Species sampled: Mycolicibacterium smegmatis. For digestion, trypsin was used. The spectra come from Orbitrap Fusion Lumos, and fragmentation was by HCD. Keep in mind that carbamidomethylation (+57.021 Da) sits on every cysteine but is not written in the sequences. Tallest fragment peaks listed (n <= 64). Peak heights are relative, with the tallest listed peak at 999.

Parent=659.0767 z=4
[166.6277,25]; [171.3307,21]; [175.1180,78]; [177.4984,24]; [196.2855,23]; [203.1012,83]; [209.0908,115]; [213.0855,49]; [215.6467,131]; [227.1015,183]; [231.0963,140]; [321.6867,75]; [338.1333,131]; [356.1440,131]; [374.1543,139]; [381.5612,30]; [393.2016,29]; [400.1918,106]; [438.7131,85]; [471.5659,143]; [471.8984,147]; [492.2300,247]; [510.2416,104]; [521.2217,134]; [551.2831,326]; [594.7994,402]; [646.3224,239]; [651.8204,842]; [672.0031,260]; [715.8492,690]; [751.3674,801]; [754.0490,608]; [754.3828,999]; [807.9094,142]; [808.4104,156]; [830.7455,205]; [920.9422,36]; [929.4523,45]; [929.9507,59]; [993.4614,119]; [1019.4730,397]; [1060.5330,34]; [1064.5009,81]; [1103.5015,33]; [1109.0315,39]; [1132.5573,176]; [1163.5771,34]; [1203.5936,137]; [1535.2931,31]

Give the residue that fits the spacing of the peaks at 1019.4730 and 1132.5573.
Taking the difference yields 113.0843, in agreement with leucine or isoleucine (L/I), residue mass 113.0841.

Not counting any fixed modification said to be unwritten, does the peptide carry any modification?
Yes, the peptide bears acetylation on the N-terminus.

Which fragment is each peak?
* 175.1180 = y1 +R
* 215.6467 = y3++ +RV
* 321.6867 = y5++ +PD
* 551.2831 = y10++
* 594.7994 = y11++ +S
* 651.8204 = y12++ +N
* 715.8492 = y13++ +Q
* 751.3674 = y14++ +A
* 807.9094 = y15++ +L
* 929.4523 = y17++ +QD
* 672.0031 = y18+++ +R
* 754.0490 = y20+++ +FV
* 830.7455 = y22+++ +TE
* 374.1543 = b3 +(+42.01)-TTE
* 521.2217 = b4 +F
* 1019.4730 = b8
* 510.2416 = b8++
* 1132.5573 = b9 +L
* 1203.5936 = b10 +A
* 754.3828 = y6-NH3
* 920.9422 = y17-NH3++
* 227.1015 = b2-H2O
* 356.1440 = b3-H2O
* 203.1012 = internal TE-CO
* 213.0855 = internal PD
* 231.0963 = internal TE
* 400.1918 = internal RQD
* 808.4104 = y15++ iso1
* 929.9507 = y17++ iso1

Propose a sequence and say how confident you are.
#1 (+42.01)-TTEFVRQDLAQNSSTAAEPDRVR - very strong

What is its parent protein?
Pyruvate dehydrogenase E1 component (aceE, A0R0B0), residues 2 to 24.